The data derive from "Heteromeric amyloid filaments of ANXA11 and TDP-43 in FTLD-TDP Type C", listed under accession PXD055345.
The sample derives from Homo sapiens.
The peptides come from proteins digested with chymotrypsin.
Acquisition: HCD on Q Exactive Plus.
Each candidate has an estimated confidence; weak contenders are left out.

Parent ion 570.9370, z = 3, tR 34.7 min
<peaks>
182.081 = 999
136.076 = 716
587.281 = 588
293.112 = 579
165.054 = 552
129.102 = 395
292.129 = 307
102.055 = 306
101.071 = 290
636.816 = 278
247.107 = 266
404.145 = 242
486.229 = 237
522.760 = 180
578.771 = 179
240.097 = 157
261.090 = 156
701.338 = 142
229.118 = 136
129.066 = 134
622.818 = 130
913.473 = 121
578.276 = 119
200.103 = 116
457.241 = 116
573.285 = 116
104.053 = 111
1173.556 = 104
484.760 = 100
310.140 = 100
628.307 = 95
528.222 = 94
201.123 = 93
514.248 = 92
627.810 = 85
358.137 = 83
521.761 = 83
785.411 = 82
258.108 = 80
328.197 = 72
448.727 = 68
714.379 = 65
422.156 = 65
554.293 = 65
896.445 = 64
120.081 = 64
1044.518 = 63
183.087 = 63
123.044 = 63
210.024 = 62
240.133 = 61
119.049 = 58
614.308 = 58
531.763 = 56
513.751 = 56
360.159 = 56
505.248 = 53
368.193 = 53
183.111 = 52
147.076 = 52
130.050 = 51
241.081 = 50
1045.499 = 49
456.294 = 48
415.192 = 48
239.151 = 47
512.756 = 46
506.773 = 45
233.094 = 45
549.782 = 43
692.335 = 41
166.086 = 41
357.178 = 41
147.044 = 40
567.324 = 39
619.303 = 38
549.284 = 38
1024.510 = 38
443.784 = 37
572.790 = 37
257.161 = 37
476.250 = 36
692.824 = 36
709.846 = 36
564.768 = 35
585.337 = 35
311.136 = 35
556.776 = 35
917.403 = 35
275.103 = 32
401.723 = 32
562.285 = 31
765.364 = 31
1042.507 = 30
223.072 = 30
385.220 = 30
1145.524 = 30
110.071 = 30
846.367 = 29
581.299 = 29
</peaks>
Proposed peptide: KQAKEEAQMEVEQY
Probability: 99%
Elemental formula: C72H115N19O27S
Theoretical neutral mass: 1709.7931 Da
Precursor mass error: -2.3 ppm
Matched intensity: 64%
Bonds covered: 12 of 13
Organism: Homo sapiens
Neutral mass: 1709.789 Da
Peak assignments:
y1	182.08
immonium Y	136.08
b10^2	587.28
y2-NH3	293.11
y2-H2O	292.13
immonium E	102.06
immonium Q	101.07
b11^2	636.82
b9^2	522.76
b10-NH3^2	578.77
int(EQ-H2O)	240.10
int(ME)	261.09
b12^2	701.34
int(EV)	229.12
b8	913.47
b10-H2O^2	578.28
int(QA)	200.10
b8^2	457.24
immonium M	104.05
b10	1173.56
y2	310.14
b11-NH3^2	628.31
int(EV-CO)	201.12
b9-NH3^2	514.25
b11-H2O^2	627.81
b7	785.41
int(EQ)	258.11
b3	328.20
b8-NH3^2	448.73
b6	714.38
y3-NH3	422.16
b8-NH3	896.45
b2-H2O^2	120.08
b9	1044.52
b2-NH3	240.13
b9-H2O^2	513.75
int(MEV)	360.16
b4	456.29
b2-H2O	239.15
int(ME-CO)	233.09
b12-H2O^2	692.34
int(VEQ)	357.18
b5-H2O	567.32
b2	257.16
b12-NH3^2	692.82
b5	585.34
b13^2	765.36